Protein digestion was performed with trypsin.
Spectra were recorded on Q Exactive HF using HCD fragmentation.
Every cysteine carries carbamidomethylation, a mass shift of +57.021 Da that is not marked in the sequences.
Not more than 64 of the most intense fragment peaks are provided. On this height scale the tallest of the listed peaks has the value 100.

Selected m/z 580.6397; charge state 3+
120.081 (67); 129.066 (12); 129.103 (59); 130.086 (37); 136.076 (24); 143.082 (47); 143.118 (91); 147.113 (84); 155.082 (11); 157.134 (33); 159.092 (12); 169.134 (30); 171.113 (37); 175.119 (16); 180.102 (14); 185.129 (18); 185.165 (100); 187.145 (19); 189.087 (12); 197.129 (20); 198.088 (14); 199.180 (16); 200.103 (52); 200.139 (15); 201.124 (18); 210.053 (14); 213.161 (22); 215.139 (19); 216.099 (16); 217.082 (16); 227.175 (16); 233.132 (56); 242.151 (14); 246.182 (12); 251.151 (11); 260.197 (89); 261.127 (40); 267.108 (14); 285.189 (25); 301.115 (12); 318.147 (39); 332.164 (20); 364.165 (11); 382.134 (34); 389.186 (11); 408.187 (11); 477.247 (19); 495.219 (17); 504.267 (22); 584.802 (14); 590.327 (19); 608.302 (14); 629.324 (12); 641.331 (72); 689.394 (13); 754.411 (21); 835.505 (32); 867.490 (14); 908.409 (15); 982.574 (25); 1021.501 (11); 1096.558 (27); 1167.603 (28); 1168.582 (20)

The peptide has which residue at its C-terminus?
It is lysine (K).

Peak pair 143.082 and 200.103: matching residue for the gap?
The spacing comes out at 57.021. That corresponds to glycine (G), residue mass 57.021.

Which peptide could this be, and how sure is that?
AAGIM(ox)LANDLIHEDLK [confident, 99%]

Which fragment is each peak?
y1 at 147.113; y2 at 260.197; y4 at 504.267; y5 at 641.331; y6 at 754.411; y7 at 867.490; y9 at 1096.558; y10 at 1167.603; b2 at 143.082; b3 at 200.103; y1-H2O at 129.103; y1-NH3 at 130.086; int. AGI at 242.151; int. AND at 301.115; int. GIM(ox) at 318.147; int. M(ox)LA at 332.164; int. HED at 382.134; int. AGIM(ox) at 389.186; int. IHED at 495.219

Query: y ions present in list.
y1, y2, y4, y5, y6, y7, y9 and y10.